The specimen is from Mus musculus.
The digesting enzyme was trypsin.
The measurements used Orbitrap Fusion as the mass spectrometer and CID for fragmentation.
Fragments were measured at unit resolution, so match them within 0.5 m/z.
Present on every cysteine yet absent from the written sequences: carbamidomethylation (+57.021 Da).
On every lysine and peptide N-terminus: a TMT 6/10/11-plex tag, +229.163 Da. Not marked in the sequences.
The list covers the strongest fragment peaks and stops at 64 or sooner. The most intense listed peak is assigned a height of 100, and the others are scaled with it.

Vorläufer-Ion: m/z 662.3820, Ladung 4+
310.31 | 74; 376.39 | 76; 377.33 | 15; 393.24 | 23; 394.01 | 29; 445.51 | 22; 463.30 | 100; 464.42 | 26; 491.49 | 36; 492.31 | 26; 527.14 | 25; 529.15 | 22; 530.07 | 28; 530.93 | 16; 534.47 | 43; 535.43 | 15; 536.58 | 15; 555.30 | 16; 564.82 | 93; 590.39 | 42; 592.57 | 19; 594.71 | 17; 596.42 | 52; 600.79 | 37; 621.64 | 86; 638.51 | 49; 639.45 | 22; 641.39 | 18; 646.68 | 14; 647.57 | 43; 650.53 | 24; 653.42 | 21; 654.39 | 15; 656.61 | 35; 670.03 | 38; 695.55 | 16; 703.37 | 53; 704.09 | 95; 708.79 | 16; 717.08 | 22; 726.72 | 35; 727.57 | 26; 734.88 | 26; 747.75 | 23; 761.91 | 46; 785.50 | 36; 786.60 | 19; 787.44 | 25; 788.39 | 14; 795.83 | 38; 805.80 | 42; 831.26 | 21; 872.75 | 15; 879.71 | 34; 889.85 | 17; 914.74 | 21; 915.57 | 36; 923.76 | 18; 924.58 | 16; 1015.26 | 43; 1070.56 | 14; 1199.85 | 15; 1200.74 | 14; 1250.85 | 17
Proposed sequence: YRILNPAAIPEGQFIDSRK - 99%
Formula: C115[13C]8H198N30[15N]2O32
Theoretical neutral mass: 2645.5059 Da
Precursor mass error: -2.6 ppm
Share of listed intensity explained: 31%
Backbone bonds with an ion: 10 of 18
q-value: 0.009
Identified fragments:
  310.31 y3++
  376.39 y1
  377.33 y1 13C
  393.24 b1
  445.51 b5++
  564.82 b8++
  590.39 y8++
  621.64 b9++
  670.03 b10++
  703.37 y10++
  734.88 b11++
  795.83 y12++
  831.26 y13++
  879.71 y14++